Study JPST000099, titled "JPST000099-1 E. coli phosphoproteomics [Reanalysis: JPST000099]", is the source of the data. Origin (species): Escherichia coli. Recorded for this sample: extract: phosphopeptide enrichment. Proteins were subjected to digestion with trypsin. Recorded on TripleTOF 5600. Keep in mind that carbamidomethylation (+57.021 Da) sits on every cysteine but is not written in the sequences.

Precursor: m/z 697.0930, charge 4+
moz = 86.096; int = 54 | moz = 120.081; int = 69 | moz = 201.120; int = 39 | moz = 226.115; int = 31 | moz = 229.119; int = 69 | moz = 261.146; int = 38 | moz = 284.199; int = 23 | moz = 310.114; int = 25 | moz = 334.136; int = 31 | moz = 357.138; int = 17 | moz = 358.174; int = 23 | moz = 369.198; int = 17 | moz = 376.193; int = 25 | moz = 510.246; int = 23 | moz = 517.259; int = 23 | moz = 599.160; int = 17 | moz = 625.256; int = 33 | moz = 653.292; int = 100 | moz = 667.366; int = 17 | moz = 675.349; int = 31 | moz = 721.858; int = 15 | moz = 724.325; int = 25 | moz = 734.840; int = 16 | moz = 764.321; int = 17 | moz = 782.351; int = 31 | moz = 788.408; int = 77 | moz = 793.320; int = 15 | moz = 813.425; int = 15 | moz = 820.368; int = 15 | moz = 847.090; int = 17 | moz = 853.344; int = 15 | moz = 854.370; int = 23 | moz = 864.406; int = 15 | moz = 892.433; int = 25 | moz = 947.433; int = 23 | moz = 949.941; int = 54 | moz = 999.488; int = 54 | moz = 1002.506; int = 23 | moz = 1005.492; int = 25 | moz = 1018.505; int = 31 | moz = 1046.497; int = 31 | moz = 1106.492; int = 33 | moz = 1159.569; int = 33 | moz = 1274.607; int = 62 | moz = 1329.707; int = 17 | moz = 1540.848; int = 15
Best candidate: DLFEGLLVSDLDGHPAPGVAESW(+3.99)DNK
Confidence in the match: 35%
Observed mass: 2784.343 Da
Peak annotations:
moz = 86.096; int = 54; assignment = imm(L/I) | moz = 120.081; int = 69; assignment = imm(F) | moz = 201.120; int = 39; assignment = a2 | moz = 226.115; int = 31; assignment = ? | moz = 229.119; int = 69; assignment = b2 | moz = 261.146; int = 38; assignment = ? | moz = 284.199; int = 23; assignment = internal GLL | moz = 310.114; int = 25; assignment = internal DGH | moz = 334.136; int = 31; assignment = ? | moz = 357.138; int = 17; assignment = ? | moz = 358.174; int = 23; assignment = b3-H2O | moz = 369.198; int = 17; assignment = ? | moz = 376.193; int = 25; assignment = b3 | moz = 510.246; int = 23; assignment = ? | moz = 517.259; int = 23; assignment = ? | moz = 599.160; int = 17; assignment = ? | moz = 625.256; int = 33; assignment = ? | moz = 653.292; int = 100; assignment = y5 | moz = 667.366; int = 17; assignment = ? | moz = 675.349; int = 31; assignment = ? | moz = 721.858; int = 15; assignment = ? | moz = 724.325; int = 25; assignment = ? | moz = 734.840; int = 16; assignment = y14 2+ | moz = 764.321; int = 17; assignment = y6-H2O | moz = 782.351; int = 31; assignment = ? | moz = 788.408; int = 77; assignment = b7 | moz = 793.320; int = 15; assignment = ? | moz = 813.425; int = 15; assignment = ? | moz = 820.368; int = 15; assignment = ? | moz = 847.090; int = 17; assignment = ? | moz = 853.344; int = 15; assignment = ? | moz = 854.370; int = 23; assignment = ? | moz = 864.406; int = 15; assignment = ? | moz = 892.433; int = 25; assignment = ? | moz = 947.433; int = 23; assignment = ? | moz = 949.941; int = 54; assignment = y18 2+ | moz = 999.488; int = 54; assignment = ? | moz = 1002.506; int = 23; assignment = b20 2+ | moz = 1005.492; int = 25; assignment = ? | moz = 1018.505; int = 31; assignment = ? | moz = 1046.497; int = 31; assignment = ? | moz = 1106.492; int = 33; assignment = y10 | moz = 1159.569; int = 33; assignment = ? | moz = 1274.607; int = 62; assignment = y12 | moz = 1329.707; int = 17; assignment = ? | moz = 1540.848; int = 15; assignment = ?